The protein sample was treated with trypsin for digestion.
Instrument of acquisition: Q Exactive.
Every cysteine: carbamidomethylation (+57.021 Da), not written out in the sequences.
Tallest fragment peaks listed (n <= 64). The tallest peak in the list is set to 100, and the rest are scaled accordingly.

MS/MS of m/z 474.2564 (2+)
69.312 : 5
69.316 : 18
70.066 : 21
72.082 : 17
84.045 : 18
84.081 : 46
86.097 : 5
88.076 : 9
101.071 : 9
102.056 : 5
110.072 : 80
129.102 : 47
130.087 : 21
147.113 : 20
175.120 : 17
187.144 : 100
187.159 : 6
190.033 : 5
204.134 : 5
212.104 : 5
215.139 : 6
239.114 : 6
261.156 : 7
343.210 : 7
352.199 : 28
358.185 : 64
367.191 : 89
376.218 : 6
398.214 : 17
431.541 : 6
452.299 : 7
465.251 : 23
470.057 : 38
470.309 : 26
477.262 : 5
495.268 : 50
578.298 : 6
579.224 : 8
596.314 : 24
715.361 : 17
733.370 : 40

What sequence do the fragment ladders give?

Since the precursor at m/z 474.2564 has charge 2+, its neutral mass is 946.498 Da.

Series: y; read from: C-terminus; start: water plus a proton (19.018):
y1 147.113: +128.095 = K
y2 204.134: +57.021 = G
y3 261.156: +57.022 = G
y4 398.214: +137.058 = H
y5 495.268: +97.054 = P
y6 596.314: +101.046 = T
y7 733.370: +137.056 = H
Difference between MH+ and the last y ion: 214.14 = possibly L/I + T

b ions, from the N-terminus, starting at a proton (1.007):
b2 215.139: +214.132 = possibly L/I + T
b3 352.199: +137.060 = H

From these steps alone: (214.132 Da)HTPHGGK.

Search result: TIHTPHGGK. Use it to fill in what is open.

TI accounts for the 214.132 gap (calc. 214.132).
The whole peptide comes to 946.498 Da, against 946.498 measured.

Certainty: 99%
What each peak is: y1+ = 147.113 | y2+ = 204.134 | y3+ = 261.156 | y4+ = 398.214 | y5+ = 495.268 | y6+ = 596.314 | y7+ = 733.370 | y7++ = 367.191 | b2+ = 215.139 | b3+ = 352.199 | y1-H2O+ = 129.102 | y1-NH3+ = 130.087 | y7-H2O+ = 715.361 | y7-H2O++ = 358.185 | a2+ = 187.144 | parent-H2O++ = 465.251 | int HT = 239.114 | Imm-P = 70.066 | Imm-K-NH3 = 84.081 | Imm-L/I = 86.097 | Imm-H = 110.072